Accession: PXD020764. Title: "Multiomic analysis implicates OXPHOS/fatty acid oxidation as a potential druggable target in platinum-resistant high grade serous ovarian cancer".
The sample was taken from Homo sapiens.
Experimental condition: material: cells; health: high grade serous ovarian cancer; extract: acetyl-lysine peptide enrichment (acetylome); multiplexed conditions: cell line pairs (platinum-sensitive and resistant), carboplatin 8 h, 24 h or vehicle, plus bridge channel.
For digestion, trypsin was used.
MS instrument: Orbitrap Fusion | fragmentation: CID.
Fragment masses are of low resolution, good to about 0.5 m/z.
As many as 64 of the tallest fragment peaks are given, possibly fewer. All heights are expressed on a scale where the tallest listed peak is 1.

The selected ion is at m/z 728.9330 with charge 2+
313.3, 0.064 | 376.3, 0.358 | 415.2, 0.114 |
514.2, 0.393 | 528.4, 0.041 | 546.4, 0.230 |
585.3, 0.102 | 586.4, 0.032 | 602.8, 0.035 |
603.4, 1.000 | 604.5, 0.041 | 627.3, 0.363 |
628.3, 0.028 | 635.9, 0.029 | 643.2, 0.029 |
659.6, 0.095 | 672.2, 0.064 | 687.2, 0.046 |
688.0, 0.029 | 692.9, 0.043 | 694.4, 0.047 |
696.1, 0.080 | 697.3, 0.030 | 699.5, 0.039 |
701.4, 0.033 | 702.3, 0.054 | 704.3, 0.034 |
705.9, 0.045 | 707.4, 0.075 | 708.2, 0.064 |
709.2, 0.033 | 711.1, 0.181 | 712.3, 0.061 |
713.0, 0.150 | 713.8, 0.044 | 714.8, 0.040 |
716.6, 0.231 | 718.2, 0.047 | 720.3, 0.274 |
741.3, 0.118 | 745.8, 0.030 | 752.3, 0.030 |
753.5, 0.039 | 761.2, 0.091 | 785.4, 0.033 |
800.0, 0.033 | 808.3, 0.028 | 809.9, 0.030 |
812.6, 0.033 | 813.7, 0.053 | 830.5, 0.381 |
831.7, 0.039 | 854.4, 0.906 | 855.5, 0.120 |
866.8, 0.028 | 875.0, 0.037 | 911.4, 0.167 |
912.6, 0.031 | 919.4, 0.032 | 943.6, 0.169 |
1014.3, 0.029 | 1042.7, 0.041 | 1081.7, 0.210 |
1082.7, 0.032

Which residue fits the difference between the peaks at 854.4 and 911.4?
Delta = 57.0; match: glycine (G) (residue mass 57.0).

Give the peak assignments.
- 376.3: y(1)+
- 546.4: y(2)+
- 603.4: y(3)+
- 716.6: y(4)+
- 830.5: y(5)+
- 943.6: y(6)+
- 1042.7: y(7)+
- 415.2: b(4)+
- 514.2: b(5)+
- 627.3: b(6)+
- 741.3: b(7)+
- 854.4: b(8)+
- 911.4: b(9)+
- 1081.7: b(10)+
- 528.4: y(2)-H2O+
- 585.3: y(3)-H2O+
- 699.5: y(4)-NH3+
- 604.5: y(3)+ iso1
- 628.3: b(6)+ iso1
- 831.7: y(5)+ iso1
- 855.5: b(8)+ iso1
- 912.6: b(9)+ iso1
- 1082.7: b(10)+ iso1

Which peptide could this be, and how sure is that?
{"[Acetyl]-ATAEVLNIGK[Acetyl]K[TMT6plex]": "secure"}

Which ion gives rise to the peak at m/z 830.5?
The annotation at m/z 830.5 is y(5)+, which stands for the last 5 residues (NIGKK), charge 1+.

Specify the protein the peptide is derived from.
Bifunctional phosphoribosylaminoimidazole carboxylase/phosphoribosylaminoimidazole succinocarboxamide synthetase (PAICS, P22234), residues 2 to 12.

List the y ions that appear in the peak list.
y1, y2, y3, y4, y5, y6 and y7.